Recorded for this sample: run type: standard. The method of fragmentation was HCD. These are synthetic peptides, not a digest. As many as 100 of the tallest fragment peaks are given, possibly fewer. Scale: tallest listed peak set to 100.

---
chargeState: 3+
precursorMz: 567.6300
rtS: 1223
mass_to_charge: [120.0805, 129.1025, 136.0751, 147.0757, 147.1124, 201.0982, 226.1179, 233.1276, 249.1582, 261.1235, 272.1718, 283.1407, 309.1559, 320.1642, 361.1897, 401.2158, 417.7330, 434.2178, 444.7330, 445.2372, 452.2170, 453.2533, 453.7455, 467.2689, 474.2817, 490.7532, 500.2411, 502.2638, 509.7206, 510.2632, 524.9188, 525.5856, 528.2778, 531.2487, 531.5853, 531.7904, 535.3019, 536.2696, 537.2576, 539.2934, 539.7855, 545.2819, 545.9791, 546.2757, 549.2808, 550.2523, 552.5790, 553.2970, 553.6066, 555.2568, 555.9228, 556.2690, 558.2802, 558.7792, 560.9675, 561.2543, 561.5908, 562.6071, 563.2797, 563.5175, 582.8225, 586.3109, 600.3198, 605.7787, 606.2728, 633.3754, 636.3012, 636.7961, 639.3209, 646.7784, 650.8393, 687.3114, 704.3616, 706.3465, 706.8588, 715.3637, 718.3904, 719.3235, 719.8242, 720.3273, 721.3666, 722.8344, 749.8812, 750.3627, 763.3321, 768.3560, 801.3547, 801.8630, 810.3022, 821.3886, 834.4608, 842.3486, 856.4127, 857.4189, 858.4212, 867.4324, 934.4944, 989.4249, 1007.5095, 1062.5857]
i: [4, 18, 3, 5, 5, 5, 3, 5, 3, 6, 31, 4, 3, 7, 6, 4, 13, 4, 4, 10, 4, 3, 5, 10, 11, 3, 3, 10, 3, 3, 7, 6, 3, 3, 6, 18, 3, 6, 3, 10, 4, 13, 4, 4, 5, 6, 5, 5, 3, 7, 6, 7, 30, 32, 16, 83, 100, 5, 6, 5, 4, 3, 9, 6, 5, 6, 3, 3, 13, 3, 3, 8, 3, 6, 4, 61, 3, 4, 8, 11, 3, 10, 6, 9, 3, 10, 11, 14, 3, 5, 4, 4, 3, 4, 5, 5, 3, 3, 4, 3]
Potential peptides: {"HRQDLAIVEHTEPR": "99%"}
Chemical formula: C72H117N25O23
Precursor error: -4.3 ppm
Observed mass: 1699.868 Da
Fragment ions:
  272.1718 y2
  320.1642 y5²⁺
  361.1897 b6²⁺
  401.2158 y3
  417.7330 b7²⁺
  434.2178 y7²⁺
  467.2689 b8²⁺
  490.7532 y8²⁺
  502.2638 y4
  531.7904 b9²⁺
  537.2576 b4
  582.8225 y10²⁺
  600.3198 b10²⁺
  639.3209 y5
  650.8393 b11²⁺
  704.3616 y12²⁺
  706.3465 b12-H2O²⁺
  706.8588 b12-NH3²⁺
  715.3637 b12²⁺
  721.3666 b6
  750.3627 y6-H2O
  768.3560 y6
  834.4608 b7
  867.4324 y7
  1062.5857 b9